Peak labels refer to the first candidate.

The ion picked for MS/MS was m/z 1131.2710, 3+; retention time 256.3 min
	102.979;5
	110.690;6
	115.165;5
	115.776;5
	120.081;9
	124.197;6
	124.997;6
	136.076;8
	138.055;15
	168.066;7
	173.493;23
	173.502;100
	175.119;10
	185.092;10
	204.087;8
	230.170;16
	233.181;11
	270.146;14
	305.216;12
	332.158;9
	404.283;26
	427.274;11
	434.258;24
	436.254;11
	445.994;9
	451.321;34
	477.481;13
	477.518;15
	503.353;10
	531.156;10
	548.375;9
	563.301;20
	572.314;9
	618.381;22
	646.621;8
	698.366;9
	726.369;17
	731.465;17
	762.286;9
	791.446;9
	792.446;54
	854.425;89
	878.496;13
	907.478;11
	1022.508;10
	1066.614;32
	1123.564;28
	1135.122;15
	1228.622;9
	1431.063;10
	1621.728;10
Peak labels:
F immonium 120.08
Y immonium 136.08
PAT internal 270.15
intact tag 305.22
b1 434.26
y1 451.32
b2 563.30
a3 698.37
b3 726.37
y4 792.45
b4 854.43
y5 907.48
b6 1022.51
b7 1123.56
y15²⁺ 1135.12
Top candidate: (tmtpro)-EEYQPATPGLGMFVEVK(tmtpro)DPEDK(tmtpro) (confidence 0.90)
Chemical formula: C134[13C]21H242N28[15N]6O47S | Monoisotopic mass: 3390.7839 Da | Mass error: +2.1 ppm | Share of listed intensity explained: 41% | Bonds covered: 9 of 21 | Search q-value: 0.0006 | Taxon: Mus musculus | Residues whose order the peaks leave open: P5-A6, P8-K17, P19-D21

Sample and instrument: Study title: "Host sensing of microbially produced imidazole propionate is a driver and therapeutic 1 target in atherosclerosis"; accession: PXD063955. Species: Mus musculus. The proteins were cleaved with trypsin. Setup: Orbitrap Fusion, HCD.